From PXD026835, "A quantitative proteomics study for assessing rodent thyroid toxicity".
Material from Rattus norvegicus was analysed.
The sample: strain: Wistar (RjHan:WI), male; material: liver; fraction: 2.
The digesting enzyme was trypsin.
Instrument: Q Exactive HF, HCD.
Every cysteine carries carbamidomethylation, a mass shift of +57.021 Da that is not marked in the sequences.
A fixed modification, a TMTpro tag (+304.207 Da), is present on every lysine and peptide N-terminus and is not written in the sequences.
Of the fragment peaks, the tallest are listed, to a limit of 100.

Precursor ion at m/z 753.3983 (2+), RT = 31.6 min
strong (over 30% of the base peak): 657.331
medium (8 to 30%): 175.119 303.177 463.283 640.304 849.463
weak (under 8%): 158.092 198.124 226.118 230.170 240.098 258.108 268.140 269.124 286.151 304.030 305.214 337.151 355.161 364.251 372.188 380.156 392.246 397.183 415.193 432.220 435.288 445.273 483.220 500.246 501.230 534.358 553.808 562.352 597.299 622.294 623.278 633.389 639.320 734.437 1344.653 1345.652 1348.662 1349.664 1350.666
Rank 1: SAGTVEPQQER
P(correct): 98%
Alternatives: none found
Modifications: only the fixed ones
Bonds covered: 5 of 10
Order not fixed by the main ion series: G3-E6, P7-Q8, Q9-E10
Fragment annotation:
y5: 657.331
y1: 175.119
b6: 849.463
y5-17: 640.304
b2: 463.283
int PQ: 226.118
b1: 392.246
int EPQ: 355.161
y1-17: 158.092
y2-18: 286.151
int EPQQ: 483.220
y5-18: 639.320
tag ion: 305.214
int QE: 258.108
int QE-18: 240.098
a2: 435.288
y3-17: 415.193
a1: 364.251
y3: 432.220
b2-18: 445.273
int EPQ-18: 337.151
int PQ-28: 198.124